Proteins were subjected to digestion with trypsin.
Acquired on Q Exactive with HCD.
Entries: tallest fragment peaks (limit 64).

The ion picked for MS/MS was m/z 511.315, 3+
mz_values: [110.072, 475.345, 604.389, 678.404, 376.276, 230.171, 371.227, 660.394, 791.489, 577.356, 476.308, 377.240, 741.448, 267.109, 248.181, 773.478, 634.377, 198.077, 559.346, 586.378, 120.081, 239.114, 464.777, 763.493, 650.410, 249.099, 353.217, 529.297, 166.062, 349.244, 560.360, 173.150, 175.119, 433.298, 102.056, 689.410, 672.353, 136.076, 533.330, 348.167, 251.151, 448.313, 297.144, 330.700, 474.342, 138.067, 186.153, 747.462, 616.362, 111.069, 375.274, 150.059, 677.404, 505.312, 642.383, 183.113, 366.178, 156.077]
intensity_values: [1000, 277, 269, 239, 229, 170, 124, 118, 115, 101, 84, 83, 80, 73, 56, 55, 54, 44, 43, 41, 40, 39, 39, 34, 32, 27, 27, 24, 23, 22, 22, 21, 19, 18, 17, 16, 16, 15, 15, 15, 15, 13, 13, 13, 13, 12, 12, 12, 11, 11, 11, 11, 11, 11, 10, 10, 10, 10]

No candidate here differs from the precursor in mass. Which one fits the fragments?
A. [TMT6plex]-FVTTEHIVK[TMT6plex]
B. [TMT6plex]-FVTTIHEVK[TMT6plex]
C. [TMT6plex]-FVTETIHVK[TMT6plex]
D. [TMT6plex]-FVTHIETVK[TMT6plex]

Best fit: B
Matched b and y ions by option: 7 for A, 12 for B, 6 for C and 7 for D.

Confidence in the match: 99%
Fragment matches: 110.072 -> H immonium | 475.345 -> y(2) | 604.389 -> y(3) | 678.404 -> b(4) | 376.276 -> y(1) | 230.171 -> cleaved tag | 371.227 -> y(4)^2 | 660.394 -> b(4)-18 | 791.489 -> b(5) | 577.356 -> b(3) | 476.308 -> b(2) | 377.240 -> b(1) | 741.448 -> y(4) | 267.109 -> int. HE | 773.478 -> b(5)-18 | 559.346 -> b(3)-18 | 586.378 -> y(3)-18 | 120.081 -> F immonium | 239.114 -> int. HE-28 | 464.777 -> b(6)^2 | 763.493 -> a(5) | 650.410 -> a(4) | 249.099 -> int. HE-18 | 529.297 -> b(7)^2 | 349.244 -> a(1) | 102.056 -> E immonium | 348.167 -> int. HEV-18 | 251.151 -> int. IH | 448.313 -> a(2) | 505.312 -> precursor-18^3 | 366.178 -> int. HEV